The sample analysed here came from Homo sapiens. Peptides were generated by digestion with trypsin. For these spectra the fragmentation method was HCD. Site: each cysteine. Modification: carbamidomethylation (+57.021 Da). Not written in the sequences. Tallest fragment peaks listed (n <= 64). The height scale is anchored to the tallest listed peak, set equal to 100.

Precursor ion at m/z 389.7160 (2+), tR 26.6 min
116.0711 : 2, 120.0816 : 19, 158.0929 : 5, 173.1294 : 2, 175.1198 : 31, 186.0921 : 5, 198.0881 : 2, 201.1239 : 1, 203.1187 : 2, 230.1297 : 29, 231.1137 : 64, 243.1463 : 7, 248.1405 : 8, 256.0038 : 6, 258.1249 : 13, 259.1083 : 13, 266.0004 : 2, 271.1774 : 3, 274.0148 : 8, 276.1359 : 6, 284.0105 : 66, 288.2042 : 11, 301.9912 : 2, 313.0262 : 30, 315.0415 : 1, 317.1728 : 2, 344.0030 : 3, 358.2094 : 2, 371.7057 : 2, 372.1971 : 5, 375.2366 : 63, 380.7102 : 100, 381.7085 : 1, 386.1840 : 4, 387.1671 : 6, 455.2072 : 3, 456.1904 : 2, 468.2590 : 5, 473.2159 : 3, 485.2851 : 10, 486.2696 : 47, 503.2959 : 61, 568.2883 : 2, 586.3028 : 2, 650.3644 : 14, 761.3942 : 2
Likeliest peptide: QFQSLR, probability 99%
Modifications: none | Elemental formula: C34H55N11O10 | Monoisotopic mass: 777.4133 Da | Share of listed intensity explained: 64% | Bond coverage: 5 of 5 | Neutral mass: 777.417 Da | Residues whose order the peaks leave open: none
Marked peaks:
175.12: y1
288.20: y2
375.24: y3
503.30: y4
650.36: y5
276.14: b2
158.09: y1-NH3
271.18: y2-NH3
358.21: y3-NH3
485.29: y4-H2O
486.27: y4-NH3
243.15: y4-H2O++
317.17: y5-NH3++
258.12: b2-H2O
259.11: b2-NH3
386.18: b3-H2O
387.17: b3-NH3
473.22: b4-H2O
586.30: b5-H2O
248.14: a2
380.71: precursor-H2O++
173.13: SL-CO internal
201.12: SL internal
120.08: imm F